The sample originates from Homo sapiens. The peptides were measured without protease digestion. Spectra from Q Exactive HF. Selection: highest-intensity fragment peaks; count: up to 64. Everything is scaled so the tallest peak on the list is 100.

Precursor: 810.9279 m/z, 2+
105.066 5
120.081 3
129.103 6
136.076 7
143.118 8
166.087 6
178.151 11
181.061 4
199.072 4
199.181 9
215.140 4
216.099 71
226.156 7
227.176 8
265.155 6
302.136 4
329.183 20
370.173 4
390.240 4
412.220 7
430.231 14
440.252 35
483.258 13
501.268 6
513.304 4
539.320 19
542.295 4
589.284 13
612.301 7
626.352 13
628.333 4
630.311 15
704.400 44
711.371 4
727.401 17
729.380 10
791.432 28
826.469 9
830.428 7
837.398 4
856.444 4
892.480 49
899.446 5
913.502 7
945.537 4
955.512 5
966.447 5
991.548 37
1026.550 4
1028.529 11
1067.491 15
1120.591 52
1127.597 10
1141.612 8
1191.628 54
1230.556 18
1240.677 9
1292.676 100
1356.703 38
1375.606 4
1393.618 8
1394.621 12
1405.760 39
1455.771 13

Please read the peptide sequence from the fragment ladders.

The neutral mass is 1619.841 Da for the 2+ precursor at m/z 810.9279.

y series, read from the C-terminus, starting from water plus a proton (19.018):
y1 166.087: +147.069 = F
y2 265.155: +99.068 = V
y 704.400: +439.245 = a gap, left open
y 791.432: +87.032 = S
y 892.480: +101.048 = T
y 991.548: +99.068 = V
y 1120.591: +129.043 = E
y 1191.628: +71.037 = A
y 1292.676: +101.048 = T
y 1405.760: +113.084 = L/I
Difference between MH+ and the last y ion: 215.09 = a gap that could be N + T, or Q + S

b ladder, read from the N-terminal end, beginning with a proton (1.007):
b2 216.099: +215.092 = a gap that could be N + T, or Q + S
b3 329.183: +113.084 = L/I
b4 430.231: +101.048 = T
b5 501.268: +71.037 = A
b6 630.311: +129.043 = E
b7 729.380: +99.069 = V
b8 830.428: +101.048 = T
b 1356.703: +526.275 = a gap, left open
b 1455.771: +99.068 = V
How far from the last b ion to MH+ minus water? 147.07 = F

Partial sequence: (215.092 Da)LTAEVTS(439.245 Da)VF. Leu and Ile weigh the same, so both are written L.

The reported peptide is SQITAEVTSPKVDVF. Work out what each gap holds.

215.092 Da is SQ, whose residues add up to 215.091.
439.245 Da is PKVD, whose residues add up to 439.243.
The whole peptide comes to 1619.841 Da, against 1619.841 measured.

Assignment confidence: 99%
Identified fragments: y12 1292.676 | b2 216.099 | y11 1191.628 | y10 1120.591 | y8 892.480 | y6 704.400 | y13 1405.760 | b13 1356.703 | y9 991.548 | int PKVD 440.252 | y7 791.432 | b3 329.183 | int PKVDV 539.320 | b6 630.311 | b4 430.231 | b14 1455.771 | b5-18 483.258 | b7 729.380 | int PK 226.156 | b8 830.428 | b6-18 612.301 | b4-18 412.220 | y2 265.155 | b5 501.268 | y1 166.087 | b9-18 899.446 | b7-18 711.371 | b2-17 199.072 | int IT 215.140 | int TAE 302.136 | immonium F 120.081